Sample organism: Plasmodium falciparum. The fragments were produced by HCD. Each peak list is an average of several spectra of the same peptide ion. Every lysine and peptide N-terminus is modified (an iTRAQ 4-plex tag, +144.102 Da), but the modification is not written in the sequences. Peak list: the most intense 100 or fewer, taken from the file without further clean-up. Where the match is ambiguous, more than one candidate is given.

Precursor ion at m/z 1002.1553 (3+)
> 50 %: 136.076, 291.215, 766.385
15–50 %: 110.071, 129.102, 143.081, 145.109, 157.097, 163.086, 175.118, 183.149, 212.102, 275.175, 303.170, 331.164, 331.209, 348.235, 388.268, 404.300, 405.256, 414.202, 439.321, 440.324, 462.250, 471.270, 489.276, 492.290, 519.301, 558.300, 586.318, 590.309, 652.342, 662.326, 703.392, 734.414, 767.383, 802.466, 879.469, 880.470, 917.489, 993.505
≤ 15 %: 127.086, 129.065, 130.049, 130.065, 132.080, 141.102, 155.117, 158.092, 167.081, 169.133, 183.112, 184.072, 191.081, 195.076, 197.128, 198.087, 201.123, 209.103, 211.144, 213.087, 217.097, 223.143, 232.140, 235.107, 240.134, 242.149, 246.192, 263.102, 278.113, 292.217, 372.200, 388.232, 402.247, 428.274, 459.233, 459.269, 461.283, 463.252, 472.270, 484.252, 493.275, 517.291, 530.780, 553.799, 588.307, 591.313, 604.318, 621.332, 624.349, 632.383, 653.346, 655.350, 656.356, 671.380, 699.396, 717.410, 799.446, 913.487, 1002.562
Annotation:
b6	766.385
Imm-Y	136.076
b4-H2O	471.270
b7	879.469
y4	462.250
b5	652.342
y6	703.392
y5	590.309
y7	802.466
whole tag	145.109
b8	993.505
b6 isotope	767.383
b4	489.276
y8	917.489
y3	331.209
b7 isotope	880.470
y1	175.118
b3-H2O	372.200
a4	461.283
a5	624.349
b5 isotope	653.346
y1-NH3	158.092
b4-H2O isotope	472.270
y5 isotope	591.313
y2	232.140
internal-MDVL	459.233
y4 isotope	463.252
Suggested sequence: GTSVYNINIGDFDELSSMDVLQMVGR
Match confidence: confident, 99%
Next best: none close
Modifications: only the fixed ones
Formula: C126[13C]3H206N33[15N]O44S2
Matched intensity: 36%
Order taken from the database: G1-V4, I9-M18